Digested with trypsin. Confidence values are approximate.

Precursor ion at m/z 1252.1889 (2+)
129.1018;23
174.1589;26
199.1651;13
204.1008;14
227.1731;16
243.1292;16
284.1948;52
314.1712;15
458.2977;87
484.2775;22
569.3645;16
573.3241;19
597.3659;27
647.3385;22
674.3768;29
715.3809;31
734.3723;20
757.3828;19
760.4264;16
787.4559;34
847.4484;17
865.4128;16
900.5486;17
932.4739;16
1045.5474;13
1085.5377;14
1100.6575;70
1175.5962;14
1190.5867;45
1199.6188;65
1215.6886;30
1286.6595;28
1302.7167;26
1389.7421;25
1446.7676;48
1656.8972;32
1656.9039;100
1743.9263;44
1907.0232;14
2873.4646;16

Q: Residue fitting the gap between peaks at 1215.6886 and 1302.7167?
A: Difference 87.0281, in line with serine (S) (residue mass 87.0320).

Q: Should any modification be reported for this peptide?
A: Yes, it is modified: deamidation on N14.

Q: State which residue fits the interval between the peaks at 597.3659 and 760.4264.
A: They sit 163.0605 apart, and that matches tyrosine (Y) (residue mass 163.0633).

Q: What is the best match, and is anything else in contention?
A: GILLEAYSPLGSSN(deam)SLLLTDPTIK (prob. 0.90)

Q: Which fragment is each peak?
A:
129.1018,y(1)-H2O+
284.1948,b(3)+
314.1712,internal LEA
458.2977,y(4)+
569.3645,a(6)+
573.3241,y(5)+
597.3659,b(6)+
674.3768,y(6)+
715.3809,y(14)-NH3++
760.4264,b(7)+
787.4559,y(7)+
847.4484,b(8)+
900.5486,y(8)+
1045.5474,y(20)-NH3++
1100.6575,y(10)+
1215.6886,y(11)+
1302.7167,y(12)+
1389.7421,y(13)+
1446.7676,y(14)+
1656.9039,y(16)+
1743.9263,y(17)+
1907.0232,y(18)+

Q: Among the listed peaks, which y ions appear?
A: y4, y5, y6, y7, y8, y10, y11, y12, y13, y14, y16, y17 and y18.